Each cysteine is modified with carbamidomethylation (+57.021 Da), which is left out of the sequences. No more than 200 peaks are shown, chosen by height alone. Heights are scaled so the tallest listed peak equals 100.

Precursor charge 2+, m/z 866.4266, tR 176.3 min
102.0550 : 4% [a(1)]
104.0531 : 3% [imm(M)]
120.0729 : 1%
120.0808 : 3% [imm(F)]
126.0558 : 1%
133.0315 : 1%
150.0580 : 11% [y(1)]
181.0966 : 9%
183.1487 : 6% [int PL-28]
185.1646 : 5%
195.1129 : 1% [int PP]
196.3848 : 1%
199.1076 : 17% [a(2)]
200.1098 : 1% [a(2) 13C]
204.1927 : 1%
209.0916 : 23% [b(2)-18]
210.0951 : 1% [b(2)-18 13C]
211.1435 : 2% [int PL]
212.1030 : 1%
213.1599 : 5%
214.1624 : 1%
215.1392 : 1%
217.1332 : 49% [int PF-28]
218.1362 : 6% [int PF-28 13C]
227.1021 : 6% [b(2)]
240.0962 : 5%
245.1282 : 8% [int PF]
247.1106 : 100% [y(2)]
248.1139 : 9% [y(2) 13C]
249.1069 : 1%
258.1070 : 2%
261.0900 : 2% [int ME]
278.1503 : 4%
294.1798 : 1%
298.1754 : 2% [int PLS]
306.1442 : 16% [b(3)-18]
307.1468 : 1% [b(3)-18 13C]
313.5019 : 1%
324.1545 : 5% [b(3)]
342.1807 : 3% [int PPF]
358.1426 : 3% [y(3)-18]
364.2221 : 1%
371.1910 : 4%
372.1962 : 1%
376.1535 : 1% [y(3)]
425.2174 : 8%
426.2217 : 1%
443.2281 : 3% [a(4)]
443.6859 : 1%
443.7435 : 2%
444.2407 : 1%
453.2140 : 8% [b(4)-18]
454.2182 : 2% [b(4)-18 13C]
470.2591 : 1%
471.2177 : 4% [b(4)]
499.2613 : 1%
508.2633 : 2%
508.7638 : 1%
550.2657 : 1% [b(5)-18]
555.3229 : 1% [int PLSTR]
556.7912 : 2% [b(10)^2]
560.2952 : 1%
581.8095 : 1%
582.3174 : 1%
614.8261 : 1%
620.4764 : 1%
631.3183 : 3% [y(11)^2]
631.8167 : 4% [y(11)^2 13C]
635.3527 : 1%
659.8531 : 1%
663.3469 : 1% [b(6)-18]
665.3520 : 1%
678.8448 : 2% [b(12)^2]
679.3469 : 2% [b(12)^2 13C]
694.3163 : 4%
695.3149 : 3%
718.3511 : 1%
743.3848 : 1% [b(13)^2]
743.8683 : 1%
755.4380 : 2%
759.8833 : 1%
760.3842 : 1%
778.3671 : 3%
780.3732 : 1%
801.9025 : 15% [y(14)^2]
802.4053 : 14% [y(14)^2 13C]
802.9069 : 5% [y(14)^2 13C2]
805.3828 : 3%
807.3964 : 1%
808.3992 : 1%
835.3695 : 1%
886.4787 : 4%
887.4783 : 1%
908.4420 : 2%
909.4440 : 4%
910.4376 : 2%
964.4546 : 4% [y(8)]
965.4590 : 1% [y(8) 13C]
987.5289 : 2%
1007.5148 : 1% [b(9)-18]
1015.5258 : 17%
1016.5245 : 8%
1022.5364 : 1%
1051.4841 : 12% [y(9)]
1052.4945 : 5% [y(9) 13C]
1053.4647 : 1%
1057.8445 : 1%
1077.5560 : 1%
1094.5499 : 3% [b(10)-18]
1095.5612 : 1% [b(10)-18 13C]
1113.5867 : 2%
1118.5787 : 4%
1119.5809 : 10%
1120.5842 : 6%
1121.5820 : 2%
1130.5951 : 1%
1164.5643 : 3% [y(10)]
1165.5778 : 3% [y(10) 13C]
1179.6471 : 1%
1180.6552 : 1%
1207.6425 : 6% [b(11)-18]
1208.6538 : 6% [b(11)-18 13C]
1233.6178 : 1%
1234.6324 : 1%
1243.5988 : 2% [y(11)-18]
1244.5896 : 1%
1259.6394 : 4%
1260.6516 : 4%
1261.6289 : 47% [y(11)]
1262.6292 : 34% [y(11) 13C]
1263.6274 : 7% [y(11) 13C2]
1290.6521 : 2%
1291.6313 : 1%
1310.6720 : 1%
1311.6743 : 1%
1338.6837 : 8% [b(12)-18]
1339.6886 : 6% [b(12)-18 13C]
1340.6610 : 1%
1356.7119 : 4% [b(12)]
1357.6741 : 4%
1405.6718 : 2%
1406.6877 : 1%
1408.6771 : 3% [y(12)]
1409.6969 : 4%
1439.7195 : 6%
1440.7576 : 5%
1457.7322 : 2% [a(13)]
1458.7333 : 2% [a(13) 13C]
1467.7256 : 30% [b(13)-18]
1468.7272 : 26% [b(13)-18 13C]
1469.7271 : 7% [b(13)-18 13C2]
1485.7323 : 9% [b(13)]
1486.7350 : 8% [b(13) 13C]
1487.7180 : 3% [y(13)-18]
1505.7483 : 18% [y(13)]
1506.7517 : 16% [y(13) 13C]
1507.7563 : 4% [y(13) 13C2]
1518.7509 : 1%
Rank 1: EPPFPLSTRSIMEPM
Certainty: very high
Other possibilities: -
Elemental formula: C77H122N18O23S2
Calculated monoisotopic mass: 1730.8372 Da
Error: +0.9 ppm
Cleavages seen: 11 of 14
Source protein: 3-hydroxyanthranilate 3,4-dioxygenase (HAAO, P46952)
Location: 167-181
Protein's organism: Homo sapiens
Measured neutral mass: 1730.839 Da

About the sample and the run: organism=Homo sapiens. Recorded for this sample: method: Q Exactive, LC-MS/MS. Frag. method: HCD.